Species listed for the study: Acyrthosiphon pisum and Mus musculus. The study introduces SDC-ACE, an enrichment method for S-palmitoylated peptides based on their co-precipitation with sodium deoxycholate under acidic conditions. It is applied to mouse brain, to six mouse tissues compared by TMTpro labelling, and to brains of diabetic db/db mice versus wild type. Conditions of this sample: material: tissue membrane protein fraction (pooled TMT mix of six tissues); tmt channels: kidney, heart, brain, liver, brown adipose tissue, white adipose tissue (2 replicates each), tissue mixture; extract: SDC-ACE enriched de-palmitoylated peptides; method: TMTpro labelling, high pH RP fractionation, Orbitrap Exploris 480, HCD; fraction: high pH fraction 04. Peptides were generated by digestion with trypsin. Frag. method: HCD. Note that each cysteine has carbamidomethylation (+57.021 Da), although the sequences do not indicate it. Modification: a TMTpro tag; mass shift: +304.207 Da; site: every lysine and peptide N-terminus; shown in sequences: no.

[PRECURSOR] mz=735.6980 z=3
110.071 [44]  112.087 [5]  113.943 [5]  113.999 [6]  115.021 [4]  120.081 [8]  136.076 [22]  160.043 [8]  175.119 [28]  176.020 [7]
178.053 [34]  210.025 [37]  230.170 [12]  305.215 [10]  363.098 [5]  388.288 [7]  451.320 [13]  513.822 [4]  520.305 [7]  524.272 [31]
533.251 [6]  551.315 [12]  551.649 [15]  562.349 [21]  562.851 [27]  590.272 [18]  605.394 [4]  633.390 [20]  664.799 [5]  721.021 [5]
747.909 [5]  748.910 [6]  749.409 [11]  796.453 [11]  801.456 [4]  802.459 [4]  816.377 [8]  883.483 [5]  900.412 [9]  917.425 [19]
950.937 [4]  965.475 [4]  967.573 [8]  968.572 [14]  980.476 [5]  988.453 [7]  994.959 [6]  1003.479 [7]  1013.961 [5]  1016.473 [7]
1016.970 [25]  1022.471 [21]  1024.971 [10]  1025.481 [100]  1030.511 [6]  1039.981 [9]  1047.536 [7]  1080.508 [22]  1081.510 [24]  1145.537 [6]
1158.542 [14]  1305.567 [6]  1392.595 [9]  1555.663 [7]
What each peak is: y(1) +R 175.119, y(4) +PCT 533.251, y(5) +G 590.272, y(9) 1047.536, y(9) 2+ 524.272, y(16) 2+ 900.412, b(3) +TGG 520.305, b(4) +L 633.390, b(5) +Y 796.453, b(6) +S 883.483, b(8) +CD 1158.542, y(7)-NH3 816.377, y(8)-NH3 917.425, y(9)-NH3 1030.511, y(10)-NH3 1145.537, y(11)-NH3 1305.567, y(12)-NH3 1392.595, y(13)-NH3 1555.663, a(4) 605.394, int. SCD 363.098, Imm-R-NH3 112.087, Imm-Y 136.076, cleaved tag 305.215
Peptide candidates:
* TGGLYSCDITSRGPCTR (prob. 99%)
Matched intensity: 31%
Cleavages seen: 9 of 16
From protein: Integrin alpha-6 (Itga6, Q61739)
Species: Mus musculus
Observed mass: 2204.072 Da
Residues the ladder does not order: C7-D8, I9-R12, P14-T16